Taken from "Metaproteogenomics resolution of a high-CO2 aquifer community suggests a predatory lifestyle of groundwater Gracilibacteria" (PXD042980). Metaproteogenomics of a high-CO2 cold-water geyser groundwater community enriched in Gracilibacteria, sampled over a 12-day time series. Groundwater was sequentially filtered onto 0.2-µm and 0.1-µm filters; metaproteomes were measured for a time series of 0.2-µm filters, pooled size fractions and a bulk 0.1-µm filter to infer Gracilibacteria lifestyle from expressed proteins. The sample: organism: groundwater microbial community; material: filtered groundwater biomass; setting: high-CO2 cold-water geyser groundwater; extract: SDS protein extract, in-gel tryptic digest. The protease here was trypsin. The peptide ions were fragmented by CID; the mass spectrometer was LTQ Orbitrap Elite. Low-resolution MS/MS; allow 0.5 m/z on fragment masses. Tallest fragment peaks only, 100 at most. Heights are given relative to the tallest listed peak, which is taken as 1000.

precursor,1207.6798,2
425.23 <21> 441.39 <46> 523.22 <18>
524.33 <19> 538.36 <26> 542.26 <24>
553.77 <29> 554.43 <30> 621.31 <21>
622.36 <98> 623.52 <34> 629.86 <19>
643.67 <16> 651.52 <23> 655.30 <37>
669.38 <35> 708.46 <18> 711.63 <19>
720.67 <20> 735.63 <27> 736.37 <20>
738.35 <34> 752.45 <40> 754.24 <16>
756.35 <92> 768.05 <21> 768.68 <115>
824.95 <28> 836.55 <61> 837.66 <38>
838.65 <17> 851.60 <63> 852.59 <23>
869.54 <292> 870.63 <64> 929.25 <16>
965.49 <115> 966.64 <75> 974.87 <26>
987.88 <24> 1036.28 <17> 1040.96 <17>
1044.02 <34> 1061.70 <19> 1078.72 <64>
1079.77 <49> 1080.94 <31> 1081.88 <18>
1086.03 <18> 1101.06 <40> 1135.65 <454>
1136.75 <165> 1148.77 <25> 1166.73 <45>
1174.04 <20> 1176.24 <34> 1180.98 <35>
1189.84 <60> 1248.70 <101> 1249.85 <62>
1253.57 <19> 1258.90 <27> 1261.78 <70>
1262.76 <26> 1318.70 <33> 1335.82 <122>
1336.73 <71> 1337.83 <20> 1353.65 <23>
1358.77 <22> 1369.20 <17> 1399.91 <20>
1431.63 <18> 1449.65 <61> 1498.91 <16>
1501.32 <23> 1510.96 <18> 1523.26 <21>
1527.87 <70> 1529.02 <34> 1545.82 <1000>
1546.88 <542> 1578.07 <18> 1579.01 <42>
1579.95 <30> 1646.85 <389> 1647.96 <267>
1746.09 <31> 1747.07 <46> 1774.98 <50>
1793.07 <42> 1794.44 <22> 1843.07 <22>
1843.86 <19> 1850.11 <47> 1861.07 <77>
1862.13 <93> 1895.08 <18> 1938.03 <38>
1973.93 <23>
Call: DVLLLDVTPLSLGVETLGGVFTR (confident)
Modifications: none
Calculated mass: 2413.3468 Da
Cleavages seen: 9 of 22
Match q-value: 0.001
Precursor neutral mass: 2413.345 Da
Order taken from the database: D1-L4, P9-L10, V14-R23
Fragment assignments:
- 1078.72: y10
- 1135.65: y11 +G
- 1248.70: y12 +L
- 1335.82: y13 +S
- 1545.82: y15 +PL
- 1646.85: y16 +T
- 1746.09: y17 +V
- 1861.07: y18 +D
- 441.39: b4
- 554.43: b5 +L
- 669.38: b6 +D
- 768.68: b7 +V
- 869.54: b8 +T
- 1166.73: b11 +PLS
- 1527.87: y15-H2O
- 1843.07: y18-H2O
- 651.52: b6-H2O
- 851.60: b8-H2O
- 1148.77: b11-H2O
- 1261.78: b12-H2O
- 852.59: b8-H2O M+1
- 870.63: b8 M+1
- 1136.75: y11 M+1
- 1249.85: y12 M+1
- 1262.76: b12-H2O M+1
- 1546.88: y15 M+1
- 1862.13: y18 M+1